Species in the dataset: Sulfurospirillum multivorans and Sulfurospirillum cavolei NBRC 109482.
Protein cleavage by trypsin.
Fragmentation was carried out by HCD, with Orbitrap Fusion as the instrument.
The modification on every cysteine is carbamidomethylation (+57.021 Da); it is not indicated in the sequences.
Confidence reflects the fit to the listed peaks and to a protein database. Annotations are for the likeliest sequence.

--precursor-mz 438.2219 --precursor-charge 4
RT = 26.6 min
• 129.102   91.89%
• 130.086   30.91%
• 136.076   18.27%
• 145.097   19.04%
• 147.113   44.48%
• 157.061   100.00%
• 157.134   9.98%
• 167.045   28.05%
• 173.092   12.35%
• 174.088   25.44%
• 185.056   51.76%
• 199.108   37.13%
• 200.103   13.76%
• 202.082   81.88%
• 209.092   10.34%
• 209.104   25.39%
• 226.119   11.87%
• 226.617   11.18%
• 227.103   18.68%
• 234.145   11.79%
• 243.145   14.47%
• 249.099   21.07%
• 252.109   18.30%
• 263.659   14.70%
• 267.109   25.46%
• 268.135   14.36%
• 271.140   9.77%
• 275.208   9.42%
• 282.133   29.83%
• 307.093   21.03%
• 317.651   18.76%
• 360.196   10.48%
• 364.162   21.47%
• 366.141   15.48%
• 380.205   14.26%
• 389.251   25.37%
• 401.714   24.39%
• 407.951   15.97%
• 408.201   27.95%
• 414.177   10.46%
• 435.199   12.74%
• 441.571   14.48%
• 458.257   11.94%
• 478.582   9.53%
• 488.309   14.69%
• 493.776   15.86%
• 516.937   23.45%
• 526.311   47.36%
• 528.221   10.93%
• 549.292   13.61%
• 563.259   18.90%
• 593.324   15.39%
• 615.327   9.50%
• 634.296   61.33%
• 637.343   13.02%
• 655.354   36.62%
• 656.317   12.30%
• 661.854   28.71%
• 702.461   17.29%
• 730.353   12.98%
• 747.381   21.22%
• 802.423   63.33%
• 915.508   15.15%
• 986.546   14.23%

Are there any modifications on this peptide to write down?
No, none to report.

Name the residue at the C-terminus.
Lysine (K).

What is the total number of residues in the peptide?
Residue count: 15.

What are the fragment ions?
- y1, 147.113
- y2, 275.208
- y3, 389.251
- y4, 526.311
- y4^2+, 263.659
- y5, 655.354
- y6, 802.423
- y6^2+, 401.714
- y7, 915.508
- y7^2+, 458.257
- y8, 986.546
- y8^2+, 493.776
- y10^2+, 593.324
- y11^2+, 661.854
- y11^3+, 441.571
- y13^3+, 516.937
- b2, 202.082
- y1-18, 129.102
- y1-17, 130.086
- y5-18, 637.343
- y9-17^2+, 549.292
- b2-17, 185.056
- a2, 174.088
- a3, 271.140
- int PE-28, 199.108
- int AQ, 200.103
- int PE-18, 209.092
- int HA, 209.104
- int PE, 227.103
- int NK, 243.145
- int EH-18, 249.099
- int HN, 252.109
- int EH, 267.109
- int PEH, 364.162
- int HNK, 380.205
- int HAQA, 408.201
- int FEH, 414.177
- int PEHA, 435.199
- int FEHN, 528.221
- int PEHAQ, 563.259
- int PEHAQA, 634.296

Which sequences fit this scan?
SNPEHAQALFEHNKK - 0.99

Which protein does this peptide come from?
Pyruvate-ferredoxin/flavodoxin oxidoreductase (por, A0AA86AQI5, Sulfurospirillum multivorans), residues 1149 to 1163.

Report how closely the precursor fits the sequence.
The error is -0.5 ppm, given a calculated m/z of 438.2221.

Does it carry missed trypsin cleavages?
Missed cleavage count: 1; located after K14.

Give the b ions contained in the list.
b2.